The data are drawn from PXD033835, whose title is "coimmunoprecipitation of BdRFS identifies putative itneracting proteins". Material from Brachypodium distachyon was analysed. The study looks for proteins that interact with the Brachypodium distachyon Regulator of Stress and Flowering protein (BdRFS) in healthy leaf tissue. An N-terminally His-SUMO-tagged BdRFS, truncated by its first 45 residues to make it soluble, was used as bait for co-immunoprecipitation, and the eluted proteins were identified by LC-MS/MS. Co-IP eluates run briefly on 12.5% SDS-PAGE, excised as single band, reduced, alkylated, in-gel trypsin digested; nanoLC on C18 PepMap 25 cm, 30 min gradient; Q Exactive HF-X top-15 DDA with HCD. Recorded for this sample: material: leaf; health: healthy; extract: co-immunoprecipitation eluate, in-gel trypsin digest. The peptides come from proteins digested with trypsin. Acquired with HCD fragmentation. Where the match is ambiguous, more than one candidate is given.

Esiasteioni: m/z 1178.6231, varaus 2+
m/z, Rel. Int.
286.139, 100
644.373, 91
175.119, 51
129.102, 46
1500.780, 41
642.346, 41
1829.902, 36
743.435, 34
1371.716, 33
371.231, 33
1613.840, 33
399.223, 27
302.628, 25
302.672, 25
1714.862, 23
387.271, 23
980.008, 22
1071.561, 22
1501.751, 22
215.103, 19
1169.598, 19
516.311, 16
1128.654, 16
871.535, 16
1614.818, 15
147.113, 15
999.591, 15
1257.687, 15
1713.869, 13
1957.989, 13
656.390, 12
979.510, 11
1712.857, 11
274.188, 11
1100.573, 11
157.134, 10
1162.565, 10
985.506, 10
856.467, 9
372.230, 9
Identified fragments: 175.12 (y1 +R), 274.19 (y2 +V), 387.27 (y3 +I), 516.31 (y4 +E), 644.37 (y6 +GA), 743.44 (y7 +V), 871.54 (y8 +K), 999.59 (y9 +Q), 1128.65 (y10 +E), 1257.69 (y11 +E), 1371.72 (y12 +N), 1500.78 (y13 +E), 1613.84 (y14 +L), 1829.90 (y16 +DT), 1957.99 (y17 +K), 979.51 (y17^2+), 1071.56 (y19^2+ +AI), 215.10 (b2 +VD), 286.14 (b3 +A), 399.22 (b4 +I), 642.35 (b6 +KD), 856.47 (b8 +TL), 985.51 (b9 +E), 1712.86 (b15), 1169.60 (precursor-18^2+), 980.01 (y17^2+ M+1), 1713.87 (b15 M+1), 1714.86 (b15 M+2)
Match: VDAIKDTLENEEQKVGAEIVR
Confidence: 99%
Mods: none
Molecular formula: C100H170N28O37
Monoisotopic mass: 2355.2282 Da
Cleavages seen: 18 of 20
Protein: RuBisCO large subunit-binding protein subunit beta, chloroplastic (LOC100837414, I1H1D0)
Species: Brachypodium distachyon
Precursor neutral mass: 2355.232 Da